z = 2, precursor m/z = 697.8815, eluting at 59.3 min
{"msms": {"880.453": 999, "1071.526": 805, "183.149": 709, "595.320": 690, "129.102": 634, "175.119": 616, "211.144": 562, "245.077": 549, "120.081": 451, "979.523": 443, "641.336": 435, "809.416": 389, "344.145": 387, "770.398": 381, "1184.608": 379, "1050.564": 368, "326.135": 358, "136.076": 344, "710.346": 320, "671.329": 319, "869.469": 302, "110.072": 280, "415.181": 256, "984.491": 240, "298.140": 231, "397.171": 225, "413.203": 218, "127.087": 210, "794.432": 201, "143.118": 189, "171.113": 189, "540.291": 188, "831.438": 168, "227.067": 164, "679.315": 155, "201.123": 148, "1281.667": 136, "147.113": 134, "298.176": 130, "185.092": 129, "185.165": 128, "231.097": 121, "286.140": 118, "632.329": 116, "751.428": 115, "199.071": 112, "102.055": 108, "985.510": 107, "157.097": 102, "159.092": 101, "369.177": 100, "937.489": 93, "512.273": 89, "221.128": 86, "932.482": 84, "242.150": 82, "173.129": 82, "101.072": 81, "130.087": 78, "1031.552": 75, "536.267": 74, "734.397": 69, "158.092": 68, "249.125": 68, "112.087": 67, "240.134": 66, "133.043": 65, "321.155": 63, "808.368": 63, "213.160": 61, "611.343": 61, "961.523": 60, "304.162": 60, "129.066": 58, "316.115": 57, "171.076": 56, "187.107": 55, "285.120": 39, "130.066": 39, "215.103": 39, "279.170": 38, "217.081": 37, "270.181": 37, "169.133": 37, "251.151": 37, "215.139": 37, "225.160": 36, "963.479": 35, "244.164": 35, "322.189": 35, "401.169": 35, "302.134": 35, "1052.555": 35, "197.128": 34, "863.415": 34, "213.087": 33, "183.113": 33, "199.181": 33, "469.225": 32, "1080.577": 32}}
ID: IPLSDVVMHVER (very likely, 90%)
Modifications: none; Chemical formula: C61H103N17O18S; Precursor error: +6.9 ppm; Intensity explained: 36%; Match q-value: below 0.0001; Organism: Dreissena polymorpha; Neutral mass: 1393.748 Da; Residues the ladder does not order: H9-V10
Identified fragments: 175.119 is y1 | 304.162 is y2 | 540.291 is y4 | 671.329 is y5 | 770.398 is y6 | 869.469 is y7 | 984.491 is y8 | 1071.526 is y9 | 536.267 is y9^2 | 1184.608 is y10 | 1281.667 is y11 | 641.336 is y11^2 | 211.144 is b2 | 158.092 is y1-17 | 632.329 is y11-18^2 | 183.149 is a2 | 298.176 is internal PLS | 302.134 is internal SDV | 413.203 is internal PLSD | 512.273 is internal PLSDV | 611.343 is internal PLSDVV | 102.055 is imm. E | 110.072 is imm. H | 112.087 is imm. R-17

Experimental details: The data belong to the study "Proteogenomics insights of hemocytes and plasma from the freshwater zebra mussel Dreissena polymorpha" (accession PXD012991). Organism(s): Dreissena polymorpha. The protease here was trypsin. Tandem mass spectra were obtained on Q Exactive.